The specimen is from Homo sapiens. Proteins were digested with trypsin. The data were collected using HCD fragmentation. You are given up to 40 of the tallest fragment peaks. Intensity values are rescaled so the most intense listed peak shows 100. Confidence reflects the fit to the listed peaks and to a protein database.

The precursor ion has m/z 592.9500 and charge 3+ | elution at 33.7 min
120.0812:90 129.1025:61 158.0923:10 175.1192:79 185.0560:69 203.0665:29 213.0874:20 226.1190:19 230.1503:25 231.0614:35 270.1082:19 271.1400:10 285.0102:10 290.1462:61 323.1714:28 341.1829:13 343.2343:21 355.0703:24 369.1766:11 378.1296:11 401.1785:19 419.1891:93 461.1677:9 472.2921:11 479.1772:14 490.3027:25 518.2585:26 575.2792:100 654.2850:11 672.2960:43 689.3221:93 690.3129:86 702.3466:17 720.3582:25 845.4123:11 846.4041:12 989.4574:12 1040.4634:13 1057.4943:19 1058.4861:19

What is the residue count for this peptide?
The peptide is 16 residues long.

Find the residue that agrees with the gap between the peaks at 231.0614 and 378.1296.
It works out to 147.0682, which fits phenylalanine (F) (residue mass 147.0684).

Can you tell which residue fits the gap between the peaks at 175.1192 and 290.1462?
gap=115.0270; residue=aspartate (D); residue mass=115.0269

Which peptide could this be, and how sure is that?
DDFTKIPN(+0.98)GVNGVEDR, 98%

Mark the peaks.
m/z 120.0812: imm F
m/z 158.0923: y1-NH3
m/z 175.1192: y1
m/z 203.0665: a2
m/z 213.0874: int PN(+0.98)
m/z 230.1503: int TK
m/z 231.0614: b2
m/z 270.1082: int PN(+0.98)G
m/z 271.1400: int GVN
m/z 290.1462: y2
m/z 343.2343: int TKI
m/z 369.1766: int PN(+0.98)GV
m/z 378.1296: b3
m/z 401.1785: y3-H2O
m/z 419.1891: y3
m/z 461.1677: b4-H2O
m/z 479.1772: b4
m/z 490.3027: int FTKI
m/z 518.2585: y4
m/z 575.2792: y5
m/z 672.2960: y6-NH3
m/z 689.3221: y6
m/z 702.3466: b6-H2O
m/z 720.3582: b6
m/z 845.4123: y8
m/z 989.4574: b9
m/z 1040.4634: y10-NH3
m/z 1057.4943: y10

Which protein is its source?
Dihydropyrimidinase (DPYS, Q14117), residues 340 to 355.